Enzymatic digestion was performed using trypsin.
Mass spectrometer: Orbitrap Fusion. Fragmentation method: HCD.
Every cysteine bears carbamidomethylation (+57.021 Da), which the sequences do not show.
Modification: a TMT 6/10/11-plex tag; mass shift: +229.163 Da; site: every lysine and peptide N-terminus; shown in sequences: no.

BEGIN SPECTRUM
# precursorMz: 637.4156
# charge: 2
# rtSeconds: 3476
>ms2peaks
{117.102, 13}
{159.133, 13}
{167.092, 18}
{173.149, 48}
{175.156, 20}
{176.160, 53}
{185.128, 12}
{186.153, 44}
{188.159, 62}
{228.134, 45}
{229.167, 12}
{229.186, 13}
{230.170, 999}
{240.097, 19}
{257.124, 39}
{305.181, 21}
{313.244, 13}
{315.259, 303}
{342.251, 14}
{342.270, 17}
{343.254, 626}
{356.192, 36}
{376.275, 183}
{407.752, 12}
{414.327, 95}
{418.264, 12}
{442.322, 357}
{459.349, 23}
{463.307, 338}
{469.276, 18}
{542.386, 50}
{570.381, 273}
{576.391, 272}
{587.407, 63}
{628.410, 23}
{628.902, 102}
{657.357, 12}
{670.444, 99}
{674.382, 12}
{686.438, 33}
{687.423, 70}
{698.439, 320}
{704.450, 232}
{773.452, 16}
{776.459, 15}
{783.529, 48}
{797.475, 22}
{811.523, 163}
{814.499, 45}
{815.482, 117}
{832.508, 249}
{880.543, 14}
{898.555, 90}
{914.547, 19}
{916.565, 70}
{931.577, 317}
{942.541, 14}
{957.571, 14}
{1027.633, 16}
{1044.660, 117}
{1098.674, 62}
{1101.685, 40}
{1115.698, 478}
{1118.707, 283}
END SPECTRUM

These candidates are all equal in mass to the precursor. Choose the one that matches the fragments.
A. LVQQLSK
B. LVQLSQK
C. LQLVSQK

Option A. How many b and y ions match? 12 for A, 8 for B and 4 for C.

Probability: 0.99
Fragment matches:
- 228.134: int(VQ)
- 230.170: intact tag
- 257.124: int(QQ)
- 315.259: a1
- 343.254: b1
- 356.192: int(VQQ)
- 376.275: y1
- 407.752: y5-H2O++
- 414.327: a2
- 442.322: b2
- 463.307: y2
- 469.276: int(VQQL)
- 542.386: a3
- 570.381: b3
- 576.391: y3
- 628.410: precursor-H2O++
- 628.902: precursor-NH3++
- 670.444: a4
- 686.438: y4-H2O
- 687.423: y4-NH3
- 698.439: b4
- 704.450: y4
- 783.529: a5
- 811.523: b5
- 814.499: y5-H2O
- 815.482: y5-NH3
- 832.508: y5
- 880.543: b6-H2O
- 898.555: b6
- 914.547: y6-NH3
- 931.577: y6